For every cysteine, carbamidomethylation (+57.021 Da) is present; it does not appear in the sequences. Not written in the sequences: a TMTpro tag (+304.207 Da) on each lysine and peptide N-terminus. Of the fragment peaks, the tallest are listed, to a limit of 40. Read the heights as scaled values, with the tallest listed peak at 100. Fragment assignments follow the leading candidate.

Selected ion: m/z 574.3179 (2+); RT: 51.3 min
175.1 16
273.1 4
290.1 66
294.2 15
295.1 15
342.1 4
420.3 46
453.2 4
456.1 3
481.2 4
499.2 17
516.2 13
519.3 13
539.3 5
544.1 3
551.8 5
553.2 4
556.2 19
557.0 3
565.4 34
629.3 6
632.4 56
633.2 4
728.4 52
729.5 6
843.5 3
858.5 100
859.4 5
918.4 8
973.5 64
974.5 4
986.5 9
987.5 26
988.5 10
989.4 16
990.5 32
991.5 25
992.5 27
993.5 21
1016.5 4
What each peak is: 175.1 is y1 +R; 290.1 is y2 +D; 516.2 is y4 +PE; 629.3 is y5 +L; 728.4 is y6 +V; 420.3 is b1 +D; 519.3 is b2 +V; 632.4 is b3 +L; 858.5 is b5 +PE; 973.5 is b6 +D; 273.1 is y2-NH3; 499.2 is y4-NH3; 565.4 is precursor-H2O^2; 633.2 is b3 isotope; 859.4 is b5 isotope; 974.5 is b6 isotope
Peptide call: DVLPEDR
Estimated probability: 99%
Close rivals: none
PTMs: only the fixed ones
Molecular formula: C43[13C]7H83N11[15N]2O17
Monoisotopic mass: 1146.6205 Da
Precursor mass error: +0.6 ppm
Explained intensity: 65%
Backbone bonds with an ion: 5 of 6
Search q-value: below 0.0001
Protein match: Coproheme decarboxylase (chdC, A0A291QIC1)
Taxon: Streptomyces formicae
Measured neutral mass: 1146.621 Da
Stretches of unproven order: P4-E5

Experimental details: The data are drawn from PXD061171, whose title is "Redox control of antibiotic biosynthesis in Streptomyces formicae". Sample from Streptomyces formicae. Digestion: trypsin. For these measurements the instrument was Orbitrap Eclipse and fragmentation was done by CID. Fragment m/z values are accurate only to about 0.5.